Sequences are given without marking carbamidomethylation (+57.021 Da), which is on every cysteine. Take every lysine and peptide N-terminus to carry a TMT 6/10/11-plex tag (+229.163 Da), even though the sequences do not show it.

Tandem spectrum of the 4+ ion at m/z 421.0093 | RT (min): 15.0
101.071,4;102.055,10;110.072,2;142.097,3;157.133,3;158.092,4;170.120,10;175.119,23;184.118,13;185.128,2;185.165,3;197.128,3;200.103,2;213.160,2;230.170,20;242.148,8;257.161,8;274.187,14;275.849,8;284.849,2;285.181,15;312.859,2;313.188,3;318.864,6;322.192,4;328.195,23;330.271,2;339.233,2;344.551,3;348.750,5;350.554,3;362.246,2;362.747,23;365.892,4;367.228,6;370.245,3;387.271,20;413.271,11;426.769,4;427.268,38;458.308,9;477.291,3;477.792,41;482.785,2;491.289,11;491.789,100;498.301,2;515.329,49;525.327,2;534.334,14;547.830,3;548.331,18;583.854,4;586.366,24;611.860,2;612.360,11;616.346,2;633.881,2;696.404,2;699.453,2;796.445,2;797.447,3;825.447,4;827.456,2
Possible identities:
  HKEELAGALVR (secure)
PTMs: only the fixed ones
Chemical formula: C69[13C]8H131N19[15N]2O20
Calculated monoisotopic mass: 1680.0088 Da
Precursor error: -0.4 ppm
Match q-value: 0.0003
Neutral mass: 1680.008 Da
Residues whose order the peaks leave open: none
Fragment annotation: [(491.79, "b4++"), (515.33, "y5"), (427.27, "b3++"), (586.37, "y6"), (328.20, "b4+++"), (175.12, "y1"), (362.75, "b2++"), (230.17, "intact tag"), (387.27, "y3"), (548.33, "b5++"), (285.18, "b3+++"), (274.19, "y2"), (184.12, "b1++"), (612.36, "b7++"), (102.06, "imm. E"), (458.31, "y4"), (242.15, "int(LAG)"), (257.16, "y2-NH3"), (367.23, "b1"), (583.85, "b6++"), (158.09, "y1-NH3"), (365.89, "b5+++"), (157.13, "int(LA-CO)"), (370.25, "y3-NH3"), (185.17, "int(LV-CO)"), (313.19, "int(LAGA)"), (185.13, "int(LA)"), (200.10, "int(AGA)"), (498.30, "y5-NH3"), (110.07, "imm. H"), (339.23, "a1"), (616.35, "int(KEE)"), (699.45, "y7"), (482.79, "b4-H2O++"), (213.16, "int(LV)")]

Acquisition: Sample organism: Gallus gallus. Sample conditions: strain: specific-pathogen-free chicken; material: bursa of Fabricius; fraction: 5. Proteins were digested with trypsin. Data were collected with HCD fragmentation on Q Exactive Plus.